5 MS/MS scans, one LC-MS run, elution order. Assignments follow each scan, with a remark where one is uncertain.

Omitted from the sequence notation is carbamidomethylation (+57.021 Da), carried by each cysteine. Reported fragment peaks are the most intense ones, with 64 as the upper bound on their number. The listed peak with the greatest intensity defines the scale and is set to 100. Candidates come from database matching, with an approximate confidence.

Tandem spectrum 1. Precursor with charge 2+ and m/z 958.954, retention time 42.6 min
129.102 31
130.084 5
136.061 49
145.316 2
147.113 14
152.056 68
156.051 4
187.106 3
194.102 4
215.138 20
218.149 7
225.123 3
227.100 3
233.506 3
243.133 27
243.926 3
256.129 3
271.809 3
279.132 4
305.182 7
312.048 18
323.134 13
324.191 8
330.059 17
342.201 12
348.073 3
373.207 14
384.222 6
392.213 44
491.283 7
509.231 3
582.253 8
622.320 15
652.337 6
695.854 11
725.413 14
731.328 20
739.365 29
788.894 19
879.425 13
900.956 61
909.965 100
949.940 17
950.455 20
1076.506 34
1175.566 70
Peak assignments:
129.102 → y1-18
130.084 → y1-17
147.113 → y1
187.106 → internal-VS
215.138 → a2
218.149 → y2
225.123 → b2-18
243.133 → b2
305.182 → y3
324.191 → b3-18
342.201 → b3
392.213 → y4
491.283 → y5
622.320 → y6
652.337 → y13-98(2+)
695.854 → y14-98(2+)
725.413 → b7-18
739.365 → y15-98(2+)
788.894 → y16-98(2+)
879.425 → y8
909.965 → precursor-98(2+)
949.940 → precursor-18(2+)
950.455 → y9
1076.506 → y11-98
1175.566 → y12-98
Best candidate: ELVSSKVS(+79.97)GAQEMVSSAK 99%
Chemical formula: C76H134N21O32PS

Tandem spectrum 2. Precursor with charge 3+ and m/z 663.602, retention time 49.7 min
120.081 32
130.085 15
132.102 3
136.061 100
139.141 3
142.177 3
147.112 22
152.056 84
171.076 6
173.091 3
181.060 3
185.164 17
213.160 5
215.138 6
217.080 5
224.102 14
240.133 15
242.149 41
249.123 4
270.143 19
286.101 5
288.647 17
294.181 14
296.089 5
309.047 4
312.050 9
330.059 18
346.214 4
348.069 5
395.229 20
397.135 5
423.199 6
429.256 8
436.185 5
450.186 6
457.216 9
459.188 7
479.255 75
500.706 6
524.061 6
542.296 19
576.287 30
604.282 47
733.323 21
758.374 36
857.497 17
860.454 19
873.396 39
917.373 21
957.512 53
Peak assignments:
120.081 → immonium F
130.085 → y1-17
147.112 → y1
294.181 → y2
395.229 → y3
457.216 → b5
459.188 → b9-98(2+)
542.296 → y4
576.287 → a6
604.282 → b6
733.323 → b7
758.374 → y6
873.396 → y7
917.373 → b9-98
Best candidate: GGREGFES(+79.97)DTDSEFTFK 99%
Chemical formula: C82H118N21O35P

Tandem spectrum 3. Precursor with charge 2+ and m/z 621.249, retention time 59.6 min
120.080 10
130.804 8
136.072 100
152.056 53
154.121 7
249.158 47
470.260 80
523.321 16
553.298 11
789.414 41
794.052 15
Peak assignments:
120.080 → immonium F
249.158 → a2
470.260 → y4
553.298 → y5-98
Best candidate: YLS(+79.97)FT(+79.97)PPEK 85%; alternatively none of these 15%
Chemical formula: C52H78N10O21P2

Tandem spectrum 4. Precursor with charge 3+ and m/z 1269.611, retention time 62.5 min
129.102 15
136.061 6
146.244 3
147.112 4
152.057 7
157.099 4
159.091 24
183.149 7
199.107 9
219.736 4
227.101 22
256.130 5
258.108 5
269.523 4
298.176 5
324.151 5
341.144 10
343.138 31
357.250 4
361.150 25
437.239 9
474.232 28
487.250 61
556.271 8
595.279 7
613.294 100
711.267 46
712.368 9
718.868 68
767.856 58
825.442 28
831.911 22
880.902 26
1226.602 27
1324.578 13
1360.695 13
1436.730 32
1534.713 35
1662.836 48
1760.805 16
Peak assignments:
129.102 → y1-18
147.112 → y1
159.091 → immonium W
199.107 → internal-PE-28
227.101 → internal-PE
256.130 → internal-PSA
258.108 → internal-QE
298.176 → internal-PLS
341.144 → internal-PQD
343.138 → b3-18
361.150 → b3
437.239 → internal-PEPL
474.232 → b4
487.250 → y4
556.271 → y5-98
613.294 → y6-98
711.267 → y6
712.368 → y7-98
718.868 → y14-98(2+)
767.856 → y14(2+)
825.442 → y8-98
831.911 → y16-98(2+)
880.902 → y16(2+)
1226.602 → y12-98
1324.578 → y12
1360.695 → b13
1436.730 → y14-98
1534.713 → y14
1662.836 → y16-98
1760.805 → y16
Best candidate: SSWLMTSKPSALAQETSLGAPEPLSGEQLVGS(+79.97)PQDK 90%
Chemical formula: C161H261N42O60PS

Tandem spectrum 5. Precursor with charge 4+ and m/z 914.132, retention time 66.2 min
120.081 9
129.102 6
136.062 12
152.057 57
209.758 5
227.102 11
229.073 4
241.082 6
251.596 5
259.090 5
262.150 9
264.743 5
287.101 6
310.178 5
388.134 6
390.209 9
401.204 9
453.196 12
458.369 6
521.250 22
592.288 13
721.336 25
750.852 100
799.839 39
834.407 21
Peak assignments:
262.150 → y2
388.134 → internal-EEE
390.209 → y3
453.196 → internal-PEPE
521.250 → y4
592.288 → y5
721.336 → y6
834.407 → y7
Best candidate: VT(+79.97)DALPEPEPPGAM(+15.99)AASEDEEEEEEALEAMQSR 40%; alternatively VTDALPEPEPPGAM(+15.99)AAS(+79.97)EDEEEEEEALEAMQSR 20%; alternatively none of these 40%
The fragments leave the site open.

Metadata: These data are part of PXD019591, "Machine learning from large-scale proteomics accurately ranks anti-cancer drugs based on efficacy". The sample under study is from Homo sapiens. Conditions of this sample: material: cancer cell line. Peptides were produced with trypsin as the protease. The mass spectrometer was Q Exactive Plus.